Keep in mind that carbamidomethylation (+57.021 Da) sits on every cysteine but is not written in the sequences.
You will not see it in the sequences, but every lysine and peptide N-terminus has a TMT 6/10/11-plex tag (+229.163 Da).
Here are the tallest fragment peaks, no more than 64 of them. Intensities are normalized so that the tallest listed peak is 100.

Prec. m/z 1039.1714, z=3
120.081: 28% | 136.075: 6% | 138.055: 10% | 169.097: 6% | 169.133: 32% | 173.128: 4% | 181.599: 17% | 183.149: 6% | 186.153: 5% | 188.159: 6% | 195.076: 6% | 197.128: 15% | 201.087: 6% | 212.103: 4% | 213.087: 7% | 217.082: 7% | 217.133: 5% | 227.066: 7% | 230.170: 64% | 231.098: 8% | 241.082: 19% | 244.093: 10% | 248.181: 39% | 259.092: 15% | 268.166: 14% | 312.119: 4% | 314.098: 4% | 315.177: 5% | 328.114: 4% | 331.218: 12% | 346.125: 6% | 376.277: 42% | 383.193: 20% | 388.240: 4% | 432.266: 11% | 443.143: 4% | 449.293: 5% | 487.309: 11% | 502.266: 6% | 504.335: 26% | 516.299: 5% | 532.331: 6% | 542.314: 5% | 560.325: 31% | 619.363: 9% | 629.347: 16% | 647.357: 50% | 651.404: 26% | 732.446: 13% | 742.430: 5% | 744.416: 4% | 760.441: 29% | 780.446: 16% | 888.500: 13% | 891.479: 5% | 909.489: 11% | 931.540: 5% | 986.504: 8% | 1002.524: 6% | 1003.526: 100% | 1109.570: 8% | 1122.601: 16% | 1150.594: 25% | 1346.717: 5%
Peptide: TTQSLQDFPVADSEEEAEEEFQK (very strong, 99%)
Chemical formula: C129[13C]8H209N29[15N]2O51
Theoretical neutral mass: 3114.4923 Da
Precursor error: +0.0 ppm
Share of listed intensity explained: 81%
From protein: Tuftelin-interacting protein 11 (Tfip11, Q5U2Y6)
Protein positions: 198-220
Species: Rattus norvegicus
Residues whose order the peaks leave open: P9-V10, A11-E16, A17-E18
Peak labels:
376.277,y1
504.335,y2
651.404,y3
780.446,y4
909.489,y5
1109.570,y7
331.218,b1
432.266,b2
560.325,b3
647.357,b4
760.441,b5
888.500,b6
1003.526,b7
1150.594,b8
1346.717,b10
487.309,y2-17
891.479,y5-18
542.314,b3-18
629.347,b4-18
742.430,b5-18
986.504,b7-17
532.331,a3
619.363,a4
732.446,a5
1122.601,a8
169.133,int PV-28
197.128,int PV
201.087,int EA
217.082,int SE
231.098,int EE-28
241.082,int EE-18
244.093,int QD
259.092,int EE
268.166,int PVA
328.114,int SEE-18
346.125,int SEE
383.193,int PVAD
120.081,imm. F
230.170,whole tag

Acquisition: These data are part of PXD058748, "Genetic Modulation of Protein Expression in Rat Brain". The sample derives from Rattus norvegicus. Sample conditions: material: whole brain. The sample was digested using trypsin. Instrument: Orbitrap Fusion, HCD.